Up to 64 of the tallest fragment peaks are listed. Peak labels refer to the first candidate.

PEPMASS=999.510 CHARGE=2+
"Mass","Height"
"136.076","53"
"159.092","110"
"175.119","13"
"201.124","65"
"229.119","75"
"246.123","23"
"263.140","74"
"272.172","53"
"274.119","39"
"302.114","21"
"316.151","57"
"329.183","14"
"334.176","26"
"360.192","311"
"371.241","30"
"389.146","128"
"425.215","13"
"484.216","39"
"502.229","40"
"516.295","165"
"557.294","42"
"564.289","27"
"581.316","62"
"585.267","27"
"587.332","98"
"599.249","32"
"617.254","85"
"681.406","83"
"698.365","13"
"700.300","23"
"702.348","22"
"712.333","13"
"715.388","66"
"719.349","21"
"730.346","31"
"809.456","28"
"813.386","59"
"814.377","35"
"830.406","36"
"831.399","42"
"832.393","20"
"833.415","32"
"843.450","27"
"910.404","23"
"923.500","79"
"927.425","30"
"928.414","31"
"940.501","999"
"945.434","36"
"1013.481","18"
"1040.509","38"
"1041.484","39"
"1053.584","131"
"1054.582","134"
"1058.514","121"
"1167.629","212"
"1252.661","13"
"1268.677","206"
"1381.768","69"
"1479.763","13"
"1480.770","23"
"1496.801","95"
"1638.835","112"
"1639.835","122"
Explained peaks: {"y2": 263.140, "y3": 360.192, "y4": 516.295, "y5": 587.332, "y6": 715.388, "y7": 843.450, "y8": 940.501, "y9": 1053.584, "y10": 1167.629, "y11": 1268.677, "y12": 1381.768, "y13": 1496.801, "b2": 229.119, "b3": 316.151, "b4": 502.229, "b5": 617.254, "b6": 730.346, "b8": 945.434, "b9": 1058.514, "b14": 1638.835, "y6-NH3": 698.365, "y13-NH3": 1479.763, "b4-H2O": 484.216, "b5-H2O": 599.249, "b6-H2O": 712.333, "b7-H2O": 813.386, "b8-H2O": 927.425, "b8-NH3": 928.414, "b9-H2O": 1040.509, "b9-NH3": 1041.484, "a2": 201.124, "a6": 702.348, "SW-CO internal": 246.123, "SW internal": 274.119, "WD internal": 302.114, "LTN internal": 329.183, "SWD internal": 389.146, "PQQA internal": 425.215, "PQQAR internal": 581.316, "immonium W": 159.092, "y9 13C": 1054.582, "b14 13C": 1639.835}
Proposed sequence: DISWDLTNLPQQARPPF
Est. probability: 99%
Other candidates: none close
Theoretical neutral mass: 1997.0007 Da
Intensity explained: 84%
Protein: 4-galactosyl-N-acetylglucosaminide 3-alpha-L-fucosyltransferase 9 (FUT9, Q9Y231)
Protein positions: 112-128
Taxon: Homo sapiens
Neutral mass: 1997.005 Da
Residues the ladder does not order: D1-I2, P16-F17

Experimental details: Origin (species): Homo sapiens. Fragmentation = HCD.